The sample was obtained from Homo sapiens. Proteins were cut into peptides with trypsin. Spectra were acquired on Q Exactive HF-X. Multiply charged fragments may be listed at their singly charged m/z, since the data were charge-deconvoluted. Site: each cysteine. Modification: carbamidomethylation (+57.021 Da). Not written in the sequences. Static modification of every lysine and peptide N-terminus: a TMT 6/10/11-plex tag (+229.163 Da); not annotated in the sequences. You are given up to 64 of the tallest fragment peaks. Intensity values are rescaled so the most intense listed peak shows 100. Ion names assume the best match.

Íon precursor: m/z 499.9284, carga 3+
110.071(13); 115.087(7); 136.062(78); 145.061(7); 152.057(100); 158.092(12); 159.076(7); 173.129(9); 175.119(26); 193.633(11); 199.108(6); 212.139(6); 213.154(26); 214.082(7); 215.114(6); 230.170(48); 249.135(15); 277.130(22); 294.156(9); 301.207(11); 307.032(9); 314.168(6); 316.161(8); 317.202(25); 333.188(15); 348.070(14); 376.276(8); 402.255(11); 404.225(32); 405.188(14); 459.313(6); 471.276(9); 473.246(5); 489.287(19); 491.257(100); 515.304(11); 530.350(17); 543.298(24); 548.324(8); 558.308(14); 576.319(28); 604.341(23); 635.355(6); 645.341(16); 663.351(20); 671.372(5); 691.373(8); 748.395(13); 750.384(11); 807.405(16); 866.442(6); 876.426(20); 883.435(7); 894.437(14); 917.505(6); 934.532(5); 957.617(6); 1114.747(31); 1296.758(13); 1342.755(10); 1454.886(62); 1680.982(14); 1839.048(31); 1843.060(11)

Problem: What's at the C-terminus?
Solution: R, arginine.

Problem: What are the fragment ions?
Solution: y1 = 175.119, y3 = 333.188, y4 = 404.225, y5 = 491.257, y6 = 604.341, y7 = 691.373, y8 = 748.395, b1 = 301.207, b2 = 402.255, b3 = 489.287, b4 = 576.319, b5 = 663.351, b6 = 750.384, b7 = 807.405, b8 = 894.437, y1-17 = 158.092, y2-17 = 215.114, y3-17 = 316.161, y5-18 = 473.246, b3-18 = 471.276, b4-18 = 558.308, b5-18 = 645.341, b8-18 = 876.426, a4 = 548.324, a5 = 635.355, a8 = 866.442, tag ion = 230.170

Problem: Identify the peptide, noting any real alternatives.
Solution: ATSSSSGSLSATGR
Confidence: 0.99

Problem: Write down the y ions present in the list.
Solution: y1, y3, y4, y5, y6, y7 and y8.

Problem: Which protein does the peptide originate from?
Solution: Lamin-B2 (LMNB2, Q03252), residues 417 to 430.

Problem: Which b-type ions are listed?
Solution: b1, b2, b3, b4, b5, b6, b7 and b8.

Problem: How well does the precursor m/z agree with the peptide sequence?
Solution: Calculated m/z 499.9284 implies an error of 0.0 ppm.